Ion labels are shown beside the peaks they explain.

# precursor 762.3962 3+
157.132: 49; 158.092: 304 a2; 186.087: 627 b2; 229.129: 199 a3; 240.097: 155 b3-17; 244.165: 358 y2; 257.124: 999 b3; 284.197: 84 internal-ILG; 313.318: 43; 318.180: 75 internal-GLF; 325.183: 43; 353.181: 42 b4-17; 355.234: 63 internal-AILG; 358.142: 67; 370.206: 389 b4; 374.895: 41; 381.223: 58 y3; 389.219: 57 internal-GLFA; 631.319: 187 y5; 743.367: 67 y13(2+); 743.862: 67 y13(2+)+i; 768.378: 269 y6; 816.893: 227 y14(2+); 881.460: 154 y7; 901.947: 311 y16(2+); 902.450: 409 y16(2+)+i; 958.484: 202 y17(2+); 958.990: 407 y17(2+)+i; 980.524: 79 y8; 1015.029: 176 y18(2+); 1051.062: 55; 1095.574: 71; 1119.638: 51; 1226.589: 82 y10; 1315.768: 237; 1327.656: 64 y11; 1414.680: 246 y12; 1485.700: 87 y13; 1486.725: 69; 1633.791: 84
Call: NAAILGLFASTMDVLHYSHPK
Est. probability: 99%
Mods: none; Calculated monoisotopic mass: 2284.1674 Da; Share of listed intensity explained: 89%; Bonds covered: 15 of 20; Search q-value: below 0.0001; Protein match: NADH dehydrogenase [ubiquinone] 1 alpha subcomplex subunit 11 (NEZAVI_LOCUS12036, A0A9P0HIY3); Location: 38-58; Measured neutral mass: 2284.167 Da; Order not fixed by the main ion series: N1-A2, G6-L7, M12-D13, Y17-S18, P20-K21

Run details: Sample origin: Nezara viridula. Recorded for this sample: material: salivary glands; sex and stage: mature female; extract: soluble protein extract, trypsin digest. Cleaved with trypsin. MS/MS acquired on Q Exactive Plus.